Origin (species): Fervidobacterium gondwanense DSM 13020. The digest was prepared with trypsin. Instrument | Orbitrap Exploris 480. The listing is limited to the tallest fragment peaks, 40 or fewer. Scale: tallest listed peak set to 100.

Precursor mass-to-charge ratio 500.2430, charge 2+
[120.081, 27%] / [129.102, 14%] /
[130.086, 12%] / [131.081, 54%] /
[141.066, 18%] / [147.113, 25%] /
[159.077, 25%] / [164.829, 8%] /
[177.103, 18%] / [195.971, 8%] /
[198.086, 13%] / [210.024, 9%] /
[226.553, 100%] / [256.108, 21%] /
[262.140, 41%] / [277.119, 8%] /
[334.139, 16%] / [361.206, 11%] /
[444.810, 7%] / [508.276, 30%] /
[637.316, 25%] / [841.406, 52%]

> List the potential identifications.
#1 GTGFEFVDK	firm

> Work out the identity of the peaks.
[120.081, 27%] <F immonium> / [129.102, 14%] <y1-H2O> /
[130.086, 12%] <y1-NH3> / [131.081, 54%] <a2> /
[141.066, 18%] <b2-H2O> / [147.113, 25%] <y1> /
[159.077, 25%] <b2> / [164.829, 8%] <none> /
[177.103, 18%] <none> / [195.971, 8%] <none> /
[198.086, 13%] <b3-H2O> / [210.024, 9%] <none> /
[226.553, 100%] <none> / [256.108, 21%] <none> /
[262.140, 41%] <y2> / [277.119, 8%] <internal-FE> /
[334.139, 16%] <internal-GFE> / [361.206, 11%] <y3> /
[444.810, 7%] <none> / [508.276, 30%] <y4> /
[637.316, 25%] <y5> / [841.406, 52%] <y7>